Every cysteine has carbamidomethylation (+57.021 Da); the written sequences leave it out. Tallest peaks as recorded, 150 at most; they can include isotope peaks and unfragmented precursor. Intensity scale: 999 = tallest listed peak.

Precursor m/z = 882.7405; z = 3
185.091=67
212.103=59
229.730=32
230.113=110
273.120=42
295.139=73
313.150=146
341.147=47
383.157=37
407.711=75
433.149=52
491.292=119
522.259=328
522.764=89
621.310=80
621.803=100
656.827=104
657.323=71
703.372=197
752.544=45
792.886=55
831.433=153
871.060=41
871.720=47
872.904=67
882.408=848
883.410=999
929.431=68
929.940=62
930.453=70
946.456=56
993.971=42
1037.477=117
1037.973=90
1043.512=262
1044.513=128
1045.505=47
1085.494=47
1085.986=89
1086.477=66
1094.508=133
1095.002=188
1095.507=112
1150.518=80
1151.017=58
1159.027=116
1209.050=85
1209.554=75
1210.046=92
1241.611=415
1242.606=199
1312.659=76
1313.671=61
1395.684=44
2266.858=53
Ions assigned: b3-H2O 212.103 | b3 230.113 | internal-SGQ 273.120 | b4-H2O 313.150 | internal-PDQ 341.147 | y7-NH3²⁺ 407.711 | internal-CSGQ 433.149 | y4 491.292 | y9²⁺ 522.259 | y9²⁺+i 522.764 | y11²⁺ 621.310 | y12²⁺ 656.827 | y6 703.372 | y15²⁺ 792.886 | y7 831.433 | y16²⁺ 872.904 | y17²⁺ 929.431 | y17²⁺+i 929.940 | y8 946.456 | y18²⁺ 993.971 | y19²⁺ 1037.477 | y19²⁺+i 1037.973 | y9 1043.512 | y9+i 1044.513 | y20-H2O²⁺ 1085.494 | y20-NH3²⁺ 1085.986 | y20²⁺ 1094.508 | y20²⁺+i 1095.002 | y20²⁺+2i 1095.507 | y22²⁺ 1209.050 | y22²⁺+i 1209.554 | y22²⁺+2i 1210.046 | y11 1241.611 | y11+i 1242.606 | y12 1312.659 | y12+i 1313.671
First choice: GATTQNSEICSGQAPTPDQPDTSKR (confident)
Modifications: only the fixed ones
Elemental formula: C105H172N34O44S
Monoisotopic mass: 2645.1987 Da
Precursor error: +0.4 ppm
Bonds covered: 14 of 24
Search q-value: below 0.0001
Species: Homo sapiens
Order taken from the database: G1-T3, T4-Q5, S11-Q13, P15-T16, P20-D21, T22-R25

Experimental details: The study's record names Homo sapiens and Mus musculus. Enzyme used for proteolysis: trypsin. Which instrument? Q Exactive.